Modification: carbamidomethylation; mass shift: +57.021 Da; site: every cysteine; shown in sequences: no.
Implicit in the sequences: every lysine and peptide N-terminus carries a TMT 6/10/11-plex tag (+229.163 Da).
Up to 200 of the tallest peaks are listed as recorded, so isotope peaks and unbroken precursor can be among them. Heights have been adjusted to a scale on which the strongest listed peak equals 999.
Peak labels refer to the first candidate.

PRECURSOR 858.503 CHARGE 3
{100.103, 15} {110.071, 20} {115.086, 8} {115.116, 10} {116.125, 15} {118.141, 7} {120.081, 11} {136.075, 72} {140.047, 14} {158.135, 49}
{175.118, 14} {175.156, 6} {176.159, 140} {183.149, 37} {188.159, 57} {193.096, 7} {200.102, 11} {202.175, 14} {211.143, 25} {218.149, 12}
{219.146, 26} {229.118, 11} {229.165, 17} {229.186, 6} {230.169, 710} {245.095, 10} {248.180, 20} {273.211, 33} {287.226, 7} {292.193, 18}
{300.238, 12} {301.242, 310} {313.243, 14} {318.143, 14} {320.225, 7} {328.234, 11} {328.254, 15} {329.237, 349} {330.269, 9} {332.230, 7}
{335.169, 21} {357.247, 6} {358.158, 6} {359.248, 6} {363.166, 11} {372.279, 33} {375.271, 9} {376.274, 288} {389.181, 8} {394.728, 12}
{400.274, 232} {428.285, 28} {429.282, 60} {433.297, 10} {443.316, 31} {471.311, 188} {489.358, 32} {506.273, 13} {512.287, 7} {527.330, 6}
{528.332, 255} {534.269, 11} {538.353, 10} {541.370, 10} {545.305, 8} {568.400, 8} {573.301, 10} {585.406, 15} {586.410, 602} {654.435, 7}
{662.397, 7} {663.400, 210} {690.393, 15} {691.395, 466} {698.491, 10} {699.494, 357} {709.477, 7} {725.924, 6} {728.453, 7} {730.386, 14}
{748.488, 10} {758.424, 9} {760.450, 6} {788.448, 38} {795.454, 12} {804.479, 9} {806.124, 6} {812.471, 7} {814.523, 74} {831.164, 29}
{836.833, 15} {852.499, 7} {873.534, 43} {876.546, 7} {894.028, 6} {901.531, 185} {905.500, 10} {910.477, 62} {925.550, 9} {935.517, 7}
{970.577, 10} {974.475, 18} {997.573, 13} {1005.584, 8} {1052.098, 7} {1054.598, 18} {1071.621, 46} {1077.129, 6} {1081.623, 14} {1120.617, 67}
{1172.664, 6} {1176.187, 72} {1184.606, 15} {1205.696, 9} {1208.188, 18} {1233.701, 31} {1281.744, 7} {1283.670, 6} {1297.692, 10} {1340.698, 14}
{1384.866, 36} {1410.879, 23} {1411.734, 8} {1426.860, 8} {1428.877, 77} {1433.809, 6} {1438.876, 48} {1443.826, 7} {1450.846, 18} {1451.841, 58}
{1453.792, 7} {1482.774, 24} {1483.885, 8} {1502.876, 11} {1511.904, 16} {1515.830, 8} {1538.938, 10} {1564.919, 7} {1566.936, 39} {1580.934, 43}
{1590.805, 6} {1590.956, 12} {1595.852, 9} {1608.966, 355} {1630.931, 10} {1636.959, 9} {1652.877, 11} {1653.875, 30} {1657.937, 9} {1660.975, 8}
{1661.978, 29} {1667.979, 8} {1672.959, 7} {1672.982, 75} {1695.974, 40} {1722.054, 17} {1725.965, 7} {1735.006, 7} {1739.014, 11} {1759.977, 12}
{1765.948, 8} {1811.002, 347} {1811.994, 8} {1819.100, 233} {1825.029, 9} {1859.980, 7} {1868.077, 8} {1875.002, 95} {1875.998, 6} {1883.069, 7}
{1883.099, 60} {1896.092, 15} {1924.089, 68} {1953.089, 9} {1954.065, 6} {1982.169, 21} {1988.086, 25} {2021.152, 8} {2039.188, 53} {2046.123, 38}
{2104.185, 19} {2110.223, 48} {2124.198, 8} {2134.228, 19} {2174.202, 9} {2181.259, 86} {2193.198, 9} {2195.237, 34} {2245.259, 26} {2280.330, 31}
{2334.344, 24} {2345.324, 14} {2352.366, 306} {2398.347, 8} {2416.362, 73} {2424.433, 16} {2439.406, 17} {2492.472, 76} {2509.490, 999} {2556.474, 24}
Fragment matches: 376.274 = y1, 489.358 = y2, 586.410 = y3, 699.494 = y4, 814.523 = y5, 1071.621 = y7, 1428.877 = y8, 1672.959 = y10, 1883.099 = y12, 1052.098 = y14²⁺, 2174.202 = y15, 2245.259 = y16, 329.237 = b1, 400.274 = b2, 471.311 = b3, 528.332 = b4, 691.395 = b5, 788.448 = b6, 901.531 = b7, 1502.876 = b10, 1630.931 = b11, 1759.977 = b12, 1875.002 = b13, 1988.086 = b14, 359.248 = y1-NH3, 568.400 = y3-H2O, 925.550 = y6-H2O, 1054.598 = y7-NH3, 1410.879 = y8-H2O, 1511.904 = y9-CH4SO, 1608.966 = y10-CH4SO, 1722.054 = y11-CH4SO, 1819.100 = y12-CH4SO, 1982.169 = y13-CH4SO, 2039.188 = y14-CH4SO, 2110.223 = y15-CH4SO, 2181.259 = y16-CH4SO, 1081.623 = b9-CH4SO, 1438.876 = b10-CH4SO, 1566.936 = b11-CH4SO, 1695.974 = b12-CH4SO, 1811.002 = b13-CH4SO, 1924.089 = b14-CH4SO, 2021.152 = b15-CH4SO, 2134.228 = b16-CH4SO, 301.242 = a1, 372.279 = a2, 443.316 = a3, 663.400 = a5, 760.450 = a6, 873.534 = a7, 852.499 = parent-H2O³⁺, 183.149 = int. PL-CO, 200.102 = int. AAG, 211.143 = int. PL, 229.118 = int. DI, 245.095 = int. PM(+15.99), 318.143 = int. GYP, 358.158 = int. EDI, 363.166 = int. AAGY, 389.181 = int. AGYP, 730.386 = int. KQED, 974.475 = int. PM(+15.99)KQED, 136.075 = immonium Y, 230.169 = whole tag, 1811.994 = b13-CH4SO iso1, 1875.998 = b13 iso1
Top candidate: VAAGYPLPM(+15.99)KQEDIPLK
Match confidence: 99%
Modified residues: oxidation on M9; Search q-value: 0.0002; Protein match: Propionyl-CoA carboxylase alpha chain, mitochondrial (NEMVEDRAFT_v1g171935, A7SLP5); Protein's organism: Nematostella vectensis; Order taken from the database: P8-M9

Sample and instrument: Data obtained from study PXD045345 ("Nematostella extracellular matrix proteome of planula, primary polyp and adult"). The material is from Nematostella vectensis. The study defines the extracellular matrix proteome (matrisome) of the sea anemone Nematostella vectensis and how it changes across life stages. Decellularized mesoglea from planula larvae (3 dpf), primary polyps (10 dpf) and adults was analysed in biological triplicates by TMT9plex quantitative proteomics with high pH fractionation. Recorded for this sample: material: decellularized mesoglea (extracellular matrix). Digestion protease: trypsin. The instrument used was Q Exactive.